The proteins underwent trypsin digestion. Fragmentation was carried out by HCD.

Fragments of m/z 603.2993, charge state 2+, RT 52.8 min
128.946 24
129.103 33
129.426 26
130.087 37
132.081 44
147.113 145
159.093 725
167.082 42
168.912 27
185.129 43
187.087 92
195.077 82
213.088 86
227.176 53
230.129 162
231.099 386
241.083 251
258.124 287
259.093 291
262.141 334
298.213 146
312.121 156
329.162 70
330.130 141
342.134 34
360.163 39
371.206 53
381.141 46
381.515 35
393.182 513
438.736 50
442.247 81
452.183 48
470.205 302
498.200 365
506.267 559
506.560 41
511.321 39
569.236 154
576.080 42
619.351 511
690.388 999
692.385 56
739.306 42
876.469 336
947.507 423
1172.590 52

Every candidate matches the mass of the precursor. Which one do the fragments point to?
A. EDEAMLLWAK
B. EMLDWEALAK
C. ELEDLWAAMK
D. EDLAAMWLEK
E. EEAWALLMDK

E

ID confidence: confident, 99%
Peak identities:
147.113,y1
262.141,y2
393.182,y3
506.267,y4
619.351,y5
690.388,y6
876.469,y7
438.736,y7^2
947.507,y8
259.093,b2
330.130,b3
129.103,y1-H2O
130.087,y1-NH3
241.083,b2-H2O
312.121,b3-H2O
498.200,b4-H2O
569.236,b5-H2O
231.099,a2
185.129,internal AL
227.176,internal LL
230.129,internal AW-CO
258.124,internal AW
298.213,internal ALL
329.162,internal AWA
371.206,internal WAL
442.247,internal AWAL
159.093,imm W